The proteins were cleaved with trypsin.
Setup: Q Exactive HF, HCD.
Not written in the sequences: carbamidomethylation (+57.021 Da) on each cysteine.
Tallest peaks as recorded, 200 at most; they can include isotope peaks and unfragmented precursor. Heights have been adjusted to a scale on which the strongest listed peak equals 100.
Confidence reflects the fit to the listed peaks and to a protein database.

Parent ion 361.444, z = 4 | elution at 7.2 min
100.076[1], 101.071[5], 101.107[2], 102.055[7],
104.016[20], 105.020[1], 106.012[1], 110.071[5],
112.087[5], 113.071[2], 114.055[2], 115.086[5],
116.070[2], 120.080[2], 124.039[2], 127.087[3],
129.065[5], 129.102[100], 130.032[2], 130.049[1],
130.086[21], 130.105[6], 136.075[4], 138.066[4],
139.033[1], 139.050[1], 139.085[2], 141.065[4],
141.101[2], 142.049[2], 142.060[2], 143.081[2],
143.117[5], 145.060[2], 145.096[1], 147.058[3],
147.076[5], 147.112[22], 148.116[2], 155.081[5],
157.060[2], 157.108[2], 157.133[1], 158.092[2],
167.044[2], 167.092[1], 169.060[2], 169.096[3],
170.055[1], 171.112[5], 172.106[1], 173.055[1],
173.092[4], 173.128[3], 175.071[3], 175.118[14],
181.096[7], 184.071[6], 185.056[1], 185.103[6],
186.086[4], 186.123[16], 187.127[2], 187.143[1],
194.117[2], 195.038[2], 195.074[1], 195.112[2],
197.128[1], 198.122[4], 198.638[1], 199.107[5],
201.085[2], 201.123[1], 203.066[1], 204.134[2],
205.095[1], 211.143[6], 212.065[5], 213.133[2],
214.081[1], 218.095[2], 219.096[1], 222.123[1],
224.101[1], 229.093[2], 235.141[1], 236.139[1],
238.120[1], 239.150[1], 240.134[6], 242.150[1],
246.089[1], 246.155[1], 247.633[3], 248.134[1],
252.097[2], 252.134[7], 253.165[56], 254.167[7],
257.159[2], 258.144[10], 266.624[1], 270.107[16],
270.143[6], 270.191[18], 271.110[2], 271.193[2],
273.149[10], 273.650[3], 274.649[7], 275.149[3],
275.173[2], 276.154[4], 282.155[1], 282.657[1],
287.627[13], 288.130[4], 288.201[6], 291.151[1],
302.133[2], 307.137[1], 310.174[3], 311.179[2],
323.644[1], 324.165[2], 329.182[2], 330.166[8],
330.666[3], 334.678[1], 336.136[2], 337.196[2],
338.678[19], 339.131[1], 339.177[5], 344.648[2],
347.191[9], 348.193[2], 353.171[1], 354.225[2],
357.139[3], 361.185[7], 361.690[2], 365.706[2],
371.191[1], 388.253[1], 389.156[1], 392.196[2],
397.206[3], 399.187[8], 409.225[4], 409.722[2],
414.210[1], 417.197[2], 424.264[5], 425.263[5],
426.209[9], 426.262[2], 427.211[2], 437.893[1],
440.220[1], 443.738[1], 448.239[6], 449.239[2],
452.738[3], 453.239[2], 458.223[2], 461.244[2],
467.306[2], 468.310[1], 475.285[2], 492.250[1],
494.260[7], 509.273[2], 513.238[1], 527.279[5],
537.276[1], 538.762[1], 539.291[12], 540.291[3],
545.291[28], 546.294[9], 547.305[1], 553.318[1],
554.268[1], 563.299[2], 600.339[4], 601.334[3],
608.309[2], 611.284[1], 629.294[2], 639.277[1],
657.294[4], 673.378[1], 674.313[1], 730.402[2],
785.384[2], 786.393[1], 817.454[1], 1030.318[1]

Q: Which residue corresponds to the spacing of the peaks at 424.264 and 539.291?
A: Gap: 115.027 | Match: aspartate (D) | Residue mass: 115.027

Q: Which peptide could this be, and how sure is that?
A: IRPGDSSGKPTAEK 0.99

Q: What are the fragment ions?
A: immonium K (101.107) | immonium E (102.055) | immonium R-NH3 (112.087) | b2-NH3++ (127.087) | y1-H2O+ (129.102) | y1-NH3+ (130.086) | y1+ (147.112) | y1+ M+1 (148.116) | b3-H2O++ (175.118) | int. PTA-H2O (252.134) | b2-NH3+ (253.165) | b2-NH3+ M+1 (254.167) | y2-H2O+ (258.144) | int. PGD (270.107) | int. PTA (270.143) | b2+ (270.191) | int. PGD M+1 (271.110) | b2+ M+1 (271.193) | y5++ (273.149) | y5++ M+1 (273.650) | y2+ (276.154) | int. TAE (302.133) | int. RPG (311.179) | y3-H2O+ (329.182) | y3-NH3+ (330.166) | y6++ (337.196) | y3+ (347.191) | y3+ M+1 (348.193) | int. PGDS (357.139) | y7++ (365.706) | int. PTAE (399.187) | y8++ (409.225) | b4+ (424.264) | int. RPGD (426.209) | int. RPGD M+1 (427.211) | y4+ (448.239) | y4+ M+1 (449.239) | y9++ (452.738) | y9++ M+1 (453.239) | y5-H2O+ (527.279) | y11++ (538.762) | b5+ (539.291) | b5+ M+1 (540.291) | y5+ (545.291) | y5+ M+1 (546.294) | b6-H2O+ (608.309) | y7+ (730.402)

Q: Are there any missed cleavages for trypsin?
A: Missed cleavages: none.

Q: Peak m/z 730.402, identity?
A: At m/z 730.402: y7+, corresponding to the last 7 residues (GKPTAEK), charge 1+.

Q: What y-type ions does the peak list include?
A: y1, y2, y3, y4, y5, y6, y7, y8, y9 and y11.